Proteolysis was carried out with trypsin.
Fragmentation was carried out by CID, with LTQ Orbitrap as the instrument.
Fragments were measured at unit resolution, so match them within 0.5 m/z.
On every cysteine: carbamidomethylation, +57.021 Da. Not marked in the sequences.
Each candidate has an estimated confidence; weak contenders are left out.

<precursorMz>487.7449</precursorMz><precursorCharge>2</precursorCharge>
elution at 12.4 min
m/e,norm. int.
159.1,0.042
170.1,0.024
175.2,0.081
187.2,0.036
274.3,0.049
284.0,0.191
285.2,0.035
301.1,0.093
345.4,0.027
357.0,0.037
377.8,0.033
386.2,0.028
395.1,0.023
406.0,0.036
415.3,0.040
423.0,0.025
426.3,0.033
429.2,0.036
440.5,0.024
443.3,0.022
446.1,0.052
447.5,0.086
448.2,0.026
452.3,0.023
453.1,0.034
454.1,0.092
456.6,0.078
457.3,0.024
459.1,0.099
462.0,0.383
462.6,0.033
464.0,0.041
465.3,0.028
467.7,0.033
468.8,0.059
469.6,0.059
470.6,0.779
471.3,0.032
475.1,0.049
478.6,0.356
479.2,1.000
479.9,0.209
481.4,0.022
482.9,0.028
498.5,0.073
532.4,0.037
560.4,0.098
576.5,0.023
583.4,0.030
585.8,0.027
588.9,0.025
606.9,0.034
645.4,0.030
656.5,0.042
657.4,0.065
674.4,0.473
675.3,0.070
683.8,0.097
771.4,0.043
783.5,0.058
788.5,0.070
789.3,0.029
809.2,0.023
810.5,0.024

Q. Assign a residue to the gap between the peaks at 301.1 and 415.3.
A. A difference of 114.2 is observed; it matches asparagine (N), residue mass 114.0.

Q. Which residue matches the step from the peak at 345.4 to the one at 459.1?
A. Gap 113.7: asparagine (N), residue mass 114.0.

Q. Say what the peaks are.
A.
ion	m/z
y1 +R	175.2
y2 +V	274.3
y3 +A	345.4
y4 +N	459.1
y5 +T	560.4
y6 +N	674.4
y7 +N	788.5
b2 +WN	301.1
b3 +N	415.3
y6-H2O	656.5
y7-NH3	771.4
b2-NH3	284.0
b7-NH3	783.5
precursor-H2O++	479.2
y6 isotope	675.3

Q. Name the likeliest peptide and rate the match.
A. WNNTNAVR
Est. probability: 99%

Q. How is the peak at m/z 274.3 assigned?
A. The identity of the m/z 274.3 peak is y2: the last 2 residues (VR), charge 1+.

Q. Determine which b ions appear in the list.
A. b2 and b3.